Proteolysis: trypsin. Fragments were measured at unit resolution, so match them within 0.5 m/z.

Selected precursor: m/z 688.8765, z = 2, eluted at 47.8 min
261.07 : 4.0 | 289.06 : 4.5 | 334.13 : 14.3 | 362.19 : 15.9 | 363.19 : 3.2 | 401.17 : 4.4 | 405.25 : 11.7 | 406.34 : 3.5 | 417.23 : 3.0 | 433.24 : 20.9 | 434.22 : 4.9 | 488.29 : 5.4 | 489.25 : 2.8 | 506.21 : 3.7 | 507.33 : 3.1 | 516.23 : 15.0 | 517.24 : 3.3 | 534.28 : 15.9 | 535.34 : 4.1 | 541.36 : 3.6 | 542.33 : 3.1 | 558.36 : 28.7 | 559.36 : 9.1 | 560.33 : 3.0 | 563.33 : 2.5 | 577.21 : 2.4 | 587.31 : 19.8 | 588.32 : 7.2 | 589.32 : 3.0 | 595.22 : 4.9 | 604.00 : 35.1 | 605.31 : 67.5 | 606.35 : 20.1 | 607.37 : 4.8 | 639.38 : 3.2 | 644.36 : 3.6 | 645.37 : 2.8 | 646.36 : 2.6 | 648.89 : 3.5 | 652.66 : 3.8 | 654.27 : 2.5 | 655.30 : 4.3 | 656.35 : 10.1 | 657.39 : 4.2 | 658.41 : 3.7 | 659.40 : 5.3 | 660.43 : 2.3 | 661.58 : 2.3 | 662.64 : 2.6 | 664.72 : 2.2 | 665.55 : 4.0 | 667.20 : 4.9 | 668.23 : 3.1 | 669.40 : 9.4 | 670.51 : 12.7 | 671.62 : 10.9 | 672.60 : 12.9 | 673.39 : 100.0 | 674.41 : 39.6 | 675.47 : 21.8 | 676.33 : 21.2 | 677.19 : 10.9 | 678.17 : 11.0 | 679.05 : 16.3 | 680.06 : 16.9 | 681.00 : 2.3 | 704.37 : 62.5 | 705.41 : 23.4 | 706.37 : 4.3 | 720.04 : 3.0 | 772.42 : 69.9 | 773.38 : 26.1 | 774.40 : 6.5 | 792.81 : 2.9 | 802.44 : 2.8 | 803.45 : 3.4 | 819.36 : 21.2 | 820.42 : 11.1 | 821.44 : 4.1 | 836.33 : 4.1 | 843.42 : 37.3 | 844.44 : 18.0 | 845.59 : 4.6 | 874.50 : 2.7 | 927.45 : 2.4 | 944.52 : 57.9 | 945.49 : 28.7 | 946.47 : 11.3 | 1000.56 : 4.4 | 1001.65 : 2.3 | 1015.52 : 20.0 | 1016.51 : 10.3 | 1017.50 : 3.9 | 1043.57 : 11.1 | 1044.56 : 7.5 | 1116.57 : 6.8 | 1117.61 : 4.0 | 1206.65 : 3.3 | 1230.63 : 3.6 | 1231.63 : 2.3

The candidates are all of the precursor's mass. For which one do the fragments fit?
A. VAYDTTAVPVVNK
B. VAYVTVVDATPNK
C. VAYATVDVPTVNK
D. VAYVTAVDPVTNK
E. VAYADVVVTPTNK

VAYVTAVDPVTNK, choice D. Series b and y, matched ions: 11 for A, 13 for B, 17 for C, 20 for D and 13 for E.

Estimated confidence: near certain
Peak annotations: 261.07 y2+, 362.19 y3+, 558.36 y5+, 673.39 y6+, 772.42 y7+, 843.42 y8+, 944.52 y9+, 1043.57 y10+, 1206.65 y11+, 604.00 y11++, 639.38 y12++, 334.13 b3+, 433.24 b4+, 534.28 b5+, 605.31 b6+, 704.37 b7+, 819.36 b8+, 1015.52 b10+, 1116.57 b11+, 1230.63 b12+, 541.36 y5-NH3+, 655.30 y6-H2O+, 656.35 y6-NH3+, 927.45 y9-NH3+, 516.23 b5-H2O+, 587.31 b6-H2O+, 405.25 a4+, 506.21 a5+, 680.06 prec-H2O++, 363.19 y3+ isotope, 434.22 b4+ isotope, 517.24 b5-H2O+ isotope, 535.34 b5+ isotope, 559.36 y5+ isotope, 588.32 b6-H2O+ isotope, 606.35 b6+ isotope, 657.39 y6-NH3+ isotope, 674.41 y6+ isotope, 705.41 b7+ isotope, 773.38 y7+ isotope, 820.42 b8+ isotope, 844.44 y8+ isotope, 945.49 y9+ isotope, 1016.51 b10+ isotope, 1044.56 y10+ isotope, 1117.61 b11+ isotope, 1231.63 b12+ isotope